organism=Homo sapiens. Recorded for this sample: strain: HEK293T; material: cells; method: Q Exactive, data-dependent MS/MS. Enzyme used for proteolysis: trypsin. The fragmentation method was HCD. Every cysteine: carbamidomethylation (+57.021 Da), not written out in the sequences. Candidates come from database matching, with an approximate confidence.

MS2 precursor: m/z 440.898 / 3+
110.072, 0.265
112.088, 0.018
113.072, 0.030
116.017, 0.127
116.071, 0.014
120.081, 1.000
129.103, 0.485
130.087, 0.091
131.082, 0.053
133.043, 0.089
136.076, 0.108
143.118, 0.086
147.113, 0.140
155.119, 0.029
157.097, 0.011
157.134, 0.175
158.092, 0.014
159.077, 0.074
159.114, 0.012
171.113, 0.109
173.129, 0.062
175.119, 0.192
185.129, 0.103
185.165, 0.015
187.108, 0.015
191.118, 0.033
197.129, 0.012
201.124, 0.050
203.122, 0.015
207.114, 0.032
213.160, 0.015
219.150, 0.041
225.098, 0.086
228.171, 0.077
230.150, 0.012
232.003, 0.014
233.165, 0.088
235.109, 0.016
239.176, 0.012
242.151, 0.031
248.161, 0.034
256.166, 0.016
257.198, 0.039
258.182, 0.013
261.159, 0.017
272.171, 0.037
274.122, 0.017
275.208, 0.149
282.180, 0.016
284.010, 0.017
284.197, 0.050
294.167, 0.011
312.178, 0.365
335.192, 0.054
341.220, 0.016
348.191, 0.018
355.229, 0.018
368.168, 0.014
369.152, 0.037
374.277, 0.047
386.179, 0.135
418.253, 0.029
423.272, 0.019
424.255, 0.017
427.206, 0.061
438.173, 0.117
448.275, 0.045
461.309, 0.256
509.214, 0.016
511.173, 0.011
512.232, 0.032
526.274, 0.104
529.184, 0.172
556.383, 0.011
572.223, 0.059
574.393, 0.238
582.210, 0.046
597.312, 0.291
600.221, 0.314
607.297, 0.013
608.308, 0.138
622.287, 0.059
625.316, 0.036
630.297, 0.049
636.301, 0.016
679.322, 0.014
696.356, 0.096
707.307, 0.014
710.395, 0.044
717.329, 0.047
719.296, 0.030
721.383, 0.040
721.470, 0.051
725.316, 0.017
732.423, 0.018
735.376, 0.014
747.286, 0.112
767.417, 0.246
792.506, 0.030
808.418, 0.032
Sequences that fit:
1. HSSGCAFLSVKK | 99%
Theoretical neutral mass: 1319.6656 Da | Intensity explained: 47% | Source protein: Baculoviral IAP repeat-containing protein 5 (BIRC5, O15392) | Protein positions: 80-91 | Taxon: Homo sapiens
Fragment matches: 120.081 -> imm. F | 129.103 -> y1-H2O | 600.221 -> b6 | 110.072 -> imm. H | 461.309 -> y4 | 574.393 -> y5 | 529.184 -> b5 | 275.208 -> y2 | 147.113 -> y1 | 747.286 -> b7 | 130.087 -> y1-NH3 | 133.043 -> imm. C(cam) | 225.098 -> b2 | 572.223 -> a6 | 374.277 -> y3 | 582.210 -> b6-H2O | 257.198 -> y2-H2O | 369.152 -> b4 | 792.506 -> y7 | 719.296 -> a7 | 348.191 -> internal FLS | 258.182 -> y2-NH3 | 511.173 -> b5-H2O | 556.383 -> y5-H2O